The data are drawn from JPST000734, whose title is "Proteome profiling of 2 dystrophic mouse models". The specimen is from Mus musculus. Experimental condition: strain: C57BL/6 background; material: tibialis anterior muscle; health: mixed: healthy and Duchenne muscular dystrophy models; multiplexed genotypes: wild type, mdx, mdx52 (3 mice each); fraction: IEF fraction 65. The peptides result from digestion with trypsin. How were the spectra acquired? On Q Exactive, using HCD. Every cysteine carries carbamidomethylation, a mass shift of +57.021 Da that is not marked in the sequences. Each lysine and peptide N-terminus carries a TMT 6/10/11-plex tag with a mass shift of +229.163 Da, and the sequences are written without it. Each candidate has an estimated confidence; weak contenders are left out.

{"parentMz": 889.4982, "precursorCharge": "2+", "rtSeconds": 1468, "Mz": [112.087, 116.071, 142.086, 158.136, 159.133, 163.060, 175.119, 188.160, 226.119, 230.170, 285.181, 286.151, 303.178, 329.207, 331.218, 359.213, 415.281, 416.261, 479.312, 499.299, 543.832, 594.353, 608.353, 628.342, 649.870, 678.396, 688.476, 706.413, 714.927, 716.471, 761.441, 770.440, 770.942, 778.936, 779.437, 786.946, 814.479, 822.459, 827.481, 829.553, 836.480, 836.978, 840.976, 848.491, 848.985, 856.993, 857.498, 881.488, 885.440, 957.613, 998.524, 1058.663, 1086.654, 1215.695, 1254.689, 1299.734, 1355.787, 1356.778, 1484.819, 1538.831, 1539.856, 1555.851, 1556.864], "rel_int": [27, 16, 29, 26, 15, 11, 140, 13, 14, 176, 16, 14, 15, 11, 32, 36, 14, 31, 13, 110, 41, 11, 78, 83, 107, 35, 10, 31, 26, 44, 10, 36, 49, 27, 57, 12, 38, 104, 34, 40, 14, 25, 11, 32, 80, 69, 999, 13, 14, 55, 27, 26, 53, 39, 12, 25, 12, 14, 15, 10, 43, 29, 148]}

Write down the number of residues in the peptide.
It has 10 residues.

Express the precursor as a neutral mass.
Neutral mass: 1776.982 Da; formula: (m/z − 1.00728) × 2.

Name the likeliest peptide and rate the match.
EKLQEEM[Oxidation]LQR
Match probability: 99%

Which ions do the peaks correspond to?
{"112.09": "imm R-NH3", "175.12": "y1", "230.17": "whole tag", "286.15": "y2-NH3", "303.18": "y2", "331.22": "a1", "359.21": "b1", "416.26": "y3", "499.30": "y4-CH4SO", "543.83": "b5^2", "608.35": "b6^2", "628.34": "y5-CH4SO", "688.48": "a2", "716.47": "b2", "829.55": "b3", "857.50": "parent-CH4SO^2", "885.44": "y7-CH4SO", "957.61": "b4", "998.52": "y8-CH4SO", "1058.66": "a5", "1086.65": "b5", "1215.70": "b6", "1355.79": "y9-CH4SO"}